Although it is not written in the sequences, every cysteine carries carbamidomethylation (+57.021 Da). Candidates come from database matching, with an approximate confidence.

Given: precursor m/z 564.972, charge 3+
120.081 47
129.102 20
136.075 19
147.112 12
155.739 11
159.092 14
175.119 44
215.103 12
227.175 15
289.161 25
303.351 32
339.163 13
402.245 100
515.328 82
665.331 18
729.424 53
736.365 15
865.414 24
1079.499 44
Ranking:
1. KYELMAEVDVLLGGR: 0.99
Modified residues: none
Explained intensity: 75%
Backbone bonds with an ion: 9 of 14
Observed mass: 1691.894 Da
Explained peaks:
175.12 y1+
289.16 y3+
402.25 y4+
515.33 y5+
729.42 y7+
665.33 b5+
736.37 b6+
865.41 b7+
1079.50 b9+
215.10 internal VD
227.18 internal LL
136.08 imm. Y

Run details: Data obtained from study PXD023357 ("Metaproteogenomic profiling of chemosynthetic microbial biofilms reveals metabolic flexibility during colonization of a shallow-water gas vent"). Sample details: organism: microbial mat metagenome (Epsilon- and Gammaproteobacteria); material: filamentous microbial biofilm; setting: shallow-water marine gas vent, about 3 m depth; extract: total protein, Laemmli buffer and urea, in-gel trypsin digest; method: label-free nanoLC-MS/MS, C18, Q Exactive HF, data-dependent acquisition. The proteins were cleaved with trypsin.